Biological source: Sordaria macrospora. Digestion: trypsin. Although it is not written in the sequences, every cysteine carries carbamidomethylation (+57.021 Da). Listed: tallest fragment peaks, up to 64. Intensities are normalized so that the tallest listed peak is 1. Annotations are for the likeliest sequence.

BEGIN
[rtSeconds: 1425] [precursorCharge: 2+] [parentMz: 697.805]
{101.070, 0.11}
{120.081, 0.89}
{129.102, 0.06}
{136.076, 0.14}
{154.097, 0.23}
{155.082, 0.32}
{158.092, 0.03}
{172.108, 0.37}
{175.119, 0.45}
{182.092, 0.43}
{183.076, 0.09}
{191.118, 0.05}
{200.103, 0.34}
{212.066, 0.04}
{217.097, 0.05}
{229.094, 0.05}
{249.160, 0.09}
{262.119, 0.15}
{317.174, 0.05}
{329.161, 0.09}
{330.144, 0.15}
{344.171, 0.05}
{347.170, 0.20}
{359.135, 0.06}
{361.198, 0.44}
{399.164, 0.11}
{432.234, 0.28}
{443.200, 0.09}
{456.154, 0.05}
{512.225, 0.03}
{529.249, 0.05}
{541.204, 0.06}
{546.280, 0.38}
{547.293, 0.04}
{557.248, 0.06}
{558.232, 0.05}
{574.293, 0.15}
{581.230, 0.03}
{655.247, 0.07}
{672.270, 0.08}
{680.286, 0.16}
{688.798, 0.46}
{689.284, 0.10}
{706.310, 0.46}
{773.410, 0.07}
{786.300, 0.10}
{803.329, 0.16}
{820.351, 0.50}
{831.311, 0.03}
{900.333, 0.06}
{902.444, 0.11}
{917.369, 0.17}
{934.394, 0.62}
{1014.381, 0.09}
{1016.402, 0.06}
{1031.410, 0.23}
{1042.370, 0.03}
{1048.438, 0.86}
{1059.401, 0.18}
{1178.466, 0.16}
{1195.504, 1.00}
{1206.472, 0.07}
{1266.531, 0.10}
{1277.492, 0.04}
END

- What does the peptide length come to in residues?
  11 residues long.

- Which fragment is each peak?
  [(101.070, "a1"), (120.081, "Imm-F"), (158.092, "y1-NH3"), (172.108, "a2"), (175.119, "y1"), (182.092, "b2-H2O"), (183.076, "b2-NH3"), (200.103, "b2"), (229.094, "internal NN"), (262.119, "internal FN"), (329.161, "b3-H2O"), (330.144, "b3-NH3"), (344.171, "y2-NH3"), (347.170, "b3"), (361.198, "y2"), (432.234, "y3"), (443.200, "b4-H2O"), (529.249, "y4-NH3"), (546.280, "y4"), (557.248, "b5-H2O"), (558.232, "b5-NH3"), (672.270, "b6-NH3"), (688.798, "parent-H2O++"), (689.284, "parent-NH3++"), (706.310, "y5"), (803.329, "y6-NH3"), (820.351, "y6"), (917.369, "y7-NH3"), (934.394, "y7"), (1016.402, "b9-H2O"), (1031.410, "y8-NH3"), (1048.438, "y8"), (1195.504, "y9"), (1266.531, "y10")]

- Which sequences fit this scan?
  QAFNNNCNAWR
Confidence in the match: 99%

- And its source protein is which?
  laccase (SMACR_06098, A0A8S8ZT16), residues 579 to 589.

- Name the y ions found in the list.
  y1, y2, y3, y4, y5, y6, y7, y8, y9 and y10.